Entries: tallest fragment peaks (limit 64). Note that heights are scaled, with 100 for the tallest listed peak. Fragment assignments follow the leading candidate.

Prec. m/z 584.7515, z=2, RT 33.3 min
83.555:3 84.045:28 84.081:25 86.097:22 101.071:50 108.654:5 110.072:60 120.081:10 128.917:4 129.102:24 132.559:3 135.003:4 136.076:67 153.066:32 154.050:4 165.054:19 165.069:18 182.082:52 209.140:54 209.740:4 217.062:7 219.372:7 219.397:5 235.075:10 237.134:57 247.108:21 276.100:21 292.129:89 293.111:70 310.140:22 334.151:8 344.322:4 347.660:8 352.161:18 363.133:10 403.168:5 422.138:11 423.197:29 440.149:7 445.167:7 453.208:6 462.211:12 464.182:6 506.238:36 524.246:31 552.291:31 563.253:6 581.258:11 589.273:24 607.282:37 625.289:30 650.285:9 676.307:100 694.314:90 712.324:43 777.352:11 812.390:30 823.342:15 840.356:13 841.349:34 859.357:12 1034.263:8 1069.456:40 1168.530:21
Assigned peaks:
182.082 → y1 +Y
310.140 → y2 +Q
237.134 → b2 +HV
352.161 → b3 +D
423.197 → b4 +A
524.246 → b5 +T
625.289 → b6 +T
712.324 → b7 +S
859.357 → b8 +M[Oxidation]
292.129 → y2-H2O
293.111 → y2-NH3
440.149 → y3-NH3
581.258 → y5-CH4SO
334.151 → b3-H2O
506.238 → b5-H2O
607.282 → b6-H2O
694.314 → b7-H2O
347.660 → b7-H2O 2+
841.349 → b8-H2O
209.140 → a2
217.062 → internal-SM[Oxidation]-H2O
235.075 → internal-SM[Oxidation]
276.100 → internal-M[Oxidation]Q
363.133 → internal-SM[Oxidation]Q
464.182 → internal-TSM[Oxidation]Q
84.045 → imm(Q-NH3)
101.071 → imm(Q)
110.072 → imm(H)
136.076 → imm(Y)
Proposed sequence: HVDATTSM[Oxidation]QY [99%]
Mods: oxidation on M8
Formula: C48H73N13O19S
Error: +1.5 ppm
Matched intensity: 64%
Cleavages seen: 8 of 9
Protein's organism: Homo sapiens

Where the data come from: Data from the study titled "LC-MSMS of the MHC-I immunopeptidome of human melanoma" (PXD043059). Biological source: Homo sapiens. Experimental condition: extract: MHC class I immunoprecipitated peptides. No enzymatic digestion preceded the measurement of these peptides. Instrument | orbitrap.